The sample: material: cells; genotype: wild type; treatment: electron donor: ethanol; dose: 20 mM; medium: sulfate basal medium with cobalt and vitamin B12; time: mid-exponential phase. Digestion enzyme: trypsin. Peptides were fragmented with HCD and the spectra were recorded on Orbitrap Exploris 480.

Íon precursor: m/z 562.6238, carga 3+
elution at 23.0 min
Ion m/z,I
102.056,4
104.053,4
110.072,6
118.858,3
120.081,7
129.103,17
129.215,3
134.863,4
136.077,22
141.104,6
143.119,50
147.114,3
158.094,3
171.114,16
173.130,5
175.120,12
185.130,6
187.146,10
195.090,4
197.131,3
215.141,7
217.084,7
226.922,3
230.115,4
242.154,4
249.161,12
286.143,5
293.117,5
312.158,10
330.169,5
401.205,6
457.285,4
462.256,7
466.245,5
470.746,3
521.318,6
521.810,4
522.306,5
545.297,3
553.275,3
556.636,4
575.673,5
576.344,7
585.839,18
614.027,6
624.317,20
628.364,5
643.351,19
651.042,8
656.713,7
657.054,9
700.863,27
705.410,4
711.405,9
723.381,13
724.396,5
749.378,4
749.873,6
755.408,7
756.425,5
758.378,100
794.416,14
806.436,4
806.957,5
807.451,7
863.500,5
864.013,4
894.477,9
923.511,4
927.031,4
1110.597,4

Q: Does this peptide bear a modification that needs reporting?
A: No, there is none to report.

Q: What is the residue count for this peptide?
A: Peptide length = 15 residues.

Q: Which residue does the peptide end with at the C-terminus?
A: R = arginine.

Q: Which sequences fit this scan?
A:
  AVDDDEQAGIEIVRR (confidence 0.99)

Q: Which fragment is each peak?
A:
mz,ion
102.06,imm. E
143.12,a2
158.09,y1-NH3
171.11,b2
175.12,y1
242.15,internal AGI
286.14,b3
457.29,y8++
521.32,y9++
585.84,y10++
643.35,y11++
700.86,y12++
749.38,y13-H2O++
749.87,y13-NH3++
758.38,y13++

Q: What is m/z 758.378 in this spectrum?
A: That peak, m/z 758.378, is y13++: the last 13 residues (DDDEQAGIEIVRR), charge 2+.

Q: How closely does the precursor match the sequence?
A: +6.8 ppm, based on a calculated m/z of 562.6200.